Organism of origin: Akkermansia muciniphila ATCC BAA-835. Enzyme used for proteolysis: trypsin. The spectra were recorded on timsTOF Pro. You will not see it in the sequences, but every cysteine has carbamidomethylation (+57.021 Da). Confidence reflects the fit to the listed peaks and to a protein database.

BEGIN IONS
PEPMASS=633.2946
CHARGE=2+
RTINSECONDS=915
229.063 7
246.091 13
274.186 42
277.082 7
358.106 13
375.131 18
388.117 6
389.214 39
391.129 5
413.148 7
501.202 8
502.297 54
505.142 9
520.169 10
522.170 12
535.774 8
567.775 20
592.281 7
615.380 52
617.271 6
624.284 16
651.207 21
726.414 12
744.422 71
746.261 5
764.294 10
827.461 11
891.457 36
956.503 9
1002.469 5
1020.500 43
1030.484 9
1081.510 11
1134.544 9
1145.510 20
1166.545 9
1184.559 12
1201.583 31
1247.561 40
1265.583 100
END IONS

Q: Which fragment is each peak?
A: 274.186: y2 +VR, 389.214: y3 +D, 502.297: y4 +I, 615.380: y5 +I, 744.422: y6 +E, 891.457: y7 +M[+15.9949], 1020.500: y8 +E, 1134.544: y9 +N, 567.775: y9++, 246.091: b2 +MN, 375.131: b3 +E, 522.170: b4 +M[+15.9949], 651.207: b5 +E, 764.294: b6 +I, 726.414: y6-H2O, 827.461: y7-CH4SO, 956.503: y8-CH4SO, 535.774: y9-CH4SO++, 229.063: b2-NH3, 358.106: b3-NH3, 505.142: b4-NH3, 624.284: precursor-H2O++, 1265.583: precursor, 277.082: EM[+15.9949] internal, 391.129: NEM[+15.9949] internal, 520.169: NEM[+15.9949]E internal

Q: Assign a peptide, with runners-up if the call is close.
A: MNEM[+15.9949]EIIDVR
Match confidence: 0.99

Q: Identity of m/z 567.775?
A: The identity of the m/z 567.775 peak is y9++: the last 9 residues (NEMEIIDVR), charge 2+.

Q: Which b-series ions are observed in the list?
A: b2, b3, b4, b5 and b6.

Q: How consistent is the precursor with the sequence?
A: Error in ppm: -3.6 (calculated m/z 633.2969).